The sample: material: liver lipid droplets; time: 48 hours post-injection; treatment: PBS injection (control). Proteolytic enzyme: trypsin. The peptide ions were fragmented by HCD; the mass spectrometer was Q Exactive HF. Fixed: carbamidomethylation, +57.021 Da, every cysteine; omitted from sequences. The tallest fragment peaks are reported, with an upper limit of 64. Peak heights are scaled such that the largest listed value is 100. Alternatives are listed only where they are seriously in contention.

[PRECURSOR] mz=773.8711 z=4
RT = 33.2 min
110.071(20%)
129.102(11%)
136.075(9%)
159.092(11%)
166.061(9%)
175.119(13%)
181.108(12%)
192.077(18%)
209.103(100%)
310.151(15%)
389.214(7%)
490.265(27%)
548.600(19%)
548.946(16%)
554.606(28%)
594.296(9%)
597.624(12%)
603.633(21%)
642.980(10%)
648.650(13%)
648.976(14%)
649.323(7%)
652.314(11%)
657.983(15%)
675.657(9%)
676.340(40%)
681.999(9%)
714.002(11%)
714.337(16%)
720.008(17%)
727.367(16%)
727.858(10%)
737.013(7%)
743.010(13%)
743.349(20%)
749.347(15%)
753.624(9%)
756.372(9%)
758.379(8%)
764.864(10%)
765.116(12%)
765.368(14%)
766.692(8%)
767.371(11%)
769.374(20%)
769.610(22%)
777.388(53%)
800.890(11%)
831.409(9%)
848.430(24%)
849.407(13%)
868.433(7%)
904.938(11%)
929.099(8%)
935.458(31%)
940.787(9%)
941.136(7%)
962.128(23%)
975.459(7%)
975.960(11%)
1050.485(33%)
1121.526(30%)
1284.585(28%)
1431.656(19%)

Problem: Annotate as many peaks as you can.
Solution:
  175.119 y1 +R
  389.214 y3 +VD
  490.265 y4 +T
  676.340 y5 +W
  777.388 y6 +T
  848.430 y7 +A
  935.458 y8 +S
  1050.485 y9 +D
  1121.526 y10 +A
  1284.585 y11 +Y
  1431.656 y12 +F
  962.128 y25^3+
  209.103 b2 +AH
  310.151 b3 +T
  831.409 b15^2+
  554.606 b15^3+
  904.938 b16^2+ +F
  603.633 b16^3+
  657.983 b17^3+ +Y
  720.008 b19^3+ +AD
  758.379 b14-NH3^2+
  181.108 a2
  769.374 prec-H2O^4+
  769.610 prec-NH3^4+
  110.071 imm H
  136.075 imm Y
  159.092 imm W

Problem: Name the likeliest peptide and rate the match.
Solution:
1. AHTTGETVVRPVM[+15.9949]HEFYADSATWTVDR: 0.99